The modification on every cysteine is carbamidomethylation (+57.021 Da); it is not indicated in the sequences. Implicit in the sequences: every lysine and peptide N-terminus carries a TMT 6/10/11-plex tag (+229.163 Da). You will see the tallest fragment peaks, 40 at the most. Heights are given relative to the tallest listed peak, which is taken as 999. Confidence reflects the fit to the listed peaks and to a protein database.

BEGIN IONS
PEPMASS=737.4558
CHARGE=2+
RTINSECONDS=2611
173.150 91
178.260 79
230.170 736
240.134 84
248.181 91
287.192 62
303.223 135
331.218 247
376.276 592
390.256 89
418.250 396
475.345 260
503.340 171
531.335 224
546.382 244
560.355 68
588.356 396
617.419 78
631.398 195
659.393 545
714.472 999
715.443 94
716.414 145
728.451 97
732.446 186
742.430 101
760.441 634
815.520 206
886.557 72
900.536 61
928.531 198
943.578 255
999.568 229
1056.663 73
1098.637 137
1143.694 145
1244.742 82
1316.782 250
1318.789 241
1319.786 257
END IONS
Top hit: TSLGATPAAVK, 99%
Theoretical neutral mass: 1472.8968 Da
Mass error: +0.2 ppm
Explained intensity: 84%
Bond coverage: 10 of 10
Order not fixed by the main ion series: none
Explained peaks: y1 = 376.276, y2 = 475.345, y3 = 546.382, y4 = 617.419, y5 = 714.472, y6 = 815.520, y7 = 886.557, y8 = 943.578, y9 = 1056.663, y10 = 1143.694, b1 = 331.218, b2 = 418.250, b3 = 531.335, b4 = 588.356, b5 = 659.393, b6 = 760.441, b8 = 928.531, b9 = 999.568, b10 = 1098.637, b6-H2O = 742.430, a1 = 303.223, a2 = 390.256, a3 = 503.340, a5 = 631.398, a6 = 732.446, a8 = 900.536, precursor-H2O²⁺ = 728.451, int PAA = 240.134, tag ion = 230.170

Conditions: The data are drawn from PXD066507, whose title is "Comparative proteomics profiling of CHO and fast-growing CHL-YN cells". The sample originates from Cricetulus griseus. Conditions of this sample: tmt channels: CHO-K1-IgG cells, CHL-YN-IgG cells, lung tissue (triplicates); fraction: 12. Enzymatic digestion was performed using trypsin. MS instrument: Orbitrap Fusion Lumos | fragmentation: HCD.